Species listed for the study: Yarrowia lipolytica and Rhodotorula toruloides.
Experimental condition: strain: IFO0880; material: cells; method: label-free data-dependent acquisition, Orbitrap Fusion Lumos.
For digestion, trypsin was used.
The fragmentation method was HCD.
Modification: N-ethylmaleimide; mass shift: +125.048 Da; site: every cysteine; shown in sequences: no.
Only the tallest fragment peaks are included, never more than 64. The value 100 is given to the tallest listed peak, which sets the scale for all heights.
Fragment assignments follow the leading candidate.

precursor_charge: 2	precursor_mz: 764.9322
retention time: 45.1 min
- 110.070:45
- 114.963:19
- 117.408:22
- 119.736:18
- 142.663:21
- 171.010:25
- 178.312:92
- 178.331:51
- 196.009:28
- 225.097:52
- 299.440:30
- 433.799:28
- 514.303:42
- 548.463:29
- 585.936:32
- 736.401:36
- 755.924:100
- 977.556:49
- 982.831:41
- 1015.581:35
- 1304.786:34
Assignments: [(514.303, "y5"), (977.556, "y10"), (1304.786, "y13"), (225.097, "b2"), (1015.581, "b10"), (755.924, "precursor-H2O 2+"), (110.070, "H immonium")]
Proposed peptide: HSLTIGLVGHPNVGK
Reliability: 0.60
Other contenders: another sequence or form (confidence 0.40)
Observed mass: 1527.850 Da